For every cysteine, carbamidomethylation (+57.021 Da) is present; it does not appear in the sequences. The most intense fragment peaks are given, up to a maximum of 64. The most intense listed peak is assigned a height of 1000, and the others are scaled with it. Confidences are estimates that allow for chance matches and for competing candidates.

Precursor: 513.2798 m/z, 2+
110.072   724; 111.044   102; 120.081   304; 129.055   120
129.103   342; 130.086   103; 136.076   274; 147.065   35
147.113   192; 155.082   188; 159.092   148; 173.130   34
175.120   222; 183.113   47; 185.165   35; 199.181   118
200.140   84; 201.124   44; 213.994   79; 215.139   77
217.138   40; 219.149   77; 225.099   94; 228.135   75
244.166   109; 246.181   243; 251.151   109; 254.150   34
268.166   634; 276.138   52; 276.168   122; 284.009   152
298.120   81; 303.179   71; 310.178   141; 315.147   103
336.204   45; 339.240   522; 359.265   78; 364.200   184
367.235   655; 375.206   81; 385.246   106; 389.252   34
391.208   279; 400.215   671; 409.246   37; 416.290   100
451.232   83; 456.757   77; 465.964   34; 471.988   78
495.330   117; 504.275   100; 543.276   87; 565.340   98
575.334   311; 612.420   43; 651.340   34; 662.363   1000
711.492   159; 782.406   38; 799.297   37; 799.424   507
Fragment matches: y1 +R 175.120, y2 +T 276.168, y3 +L 389.252, y4 +W 575.334, y5 +S 662.363, y6 +H 799.424, y6++ 400.215, y7++ +I 456.757, b3 +[Acetyl]-AIH 364.200, b4 +S 451.232, y6-H2O++ 391.208, a3 336.204, p-H2O++ 504.275, LT internal 215.139, HS internal 225.099, IH internal 251.151, Imm-H 110.072, Imm-W 159.092
Suggested sequence: [Acetyl]-AIHSWLTR 99%
Modified residues: acetylation on the N-terminus
Elemental formula: C47H72N14O12
Precursor mass error: -0.4 ppm
Backbone bonds with an ion: 7 of 7
Protein: Proteasome subunit beta type-4 (PSMB4, P28070)
Position in protein: 132-139
Taxon: Homo sapiens
Order not fixed by the main ion series: none

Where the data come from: The origin of the sample is Homo sapiens. Proteins were subjected to digestion with trypsin. Spectra were acquired by HCD fragmentation.